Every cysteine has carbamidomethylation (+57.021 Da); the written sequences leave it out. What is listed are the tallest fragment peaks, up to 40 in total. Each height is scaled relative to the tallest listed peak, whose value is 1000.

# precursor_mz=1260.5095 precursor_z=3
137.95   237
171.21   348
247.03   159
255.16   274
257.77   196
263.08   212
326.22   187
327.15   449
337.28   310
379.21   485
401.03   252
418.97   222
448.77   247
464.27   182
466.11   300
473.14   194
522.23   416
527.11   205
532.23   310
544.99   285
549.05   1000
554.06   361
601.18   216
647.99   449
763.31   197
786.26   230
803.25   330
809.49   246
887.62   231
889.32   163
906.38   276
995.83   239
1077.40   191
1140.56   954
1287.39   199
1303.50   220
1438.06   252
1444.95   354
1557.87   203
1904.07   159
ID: CNCNPIGSTNGQCDIVSGQCECQPGVTGQHCER (very likely, 90%)
Precursor error: -0.1 ppm
Intensity explained: 39%
Bonds covered: 10 of 32
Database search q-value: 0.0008
Protein: Laminin subunit gamma-1 (lamc1, Q1LVF0)
Neutral mass: 3778.507 Da
Assignments:
- b2^2+, 137.95
- a2, 247.03
- y3, 464.27
- y9^2+, 522.23
- b4-NH3, 532.23
- b4, 549.05
- y4, 601.18
- y6, 786.26
- y17^2+, 995.83
- y10, 1140.56
- b12, 1303.50
- b26-H2O^2+, 1438.06
- y13, 1557.87

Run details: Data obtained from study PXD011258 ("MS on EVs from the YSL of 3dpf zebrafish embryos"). Material from Danio rerio was analysed. The proteins underwent trypsin digestion. MS/MS on LTQ Orbitrap, fragmentation by HCD. Fragment masses are of low resolution, good to about 0.5 m/z.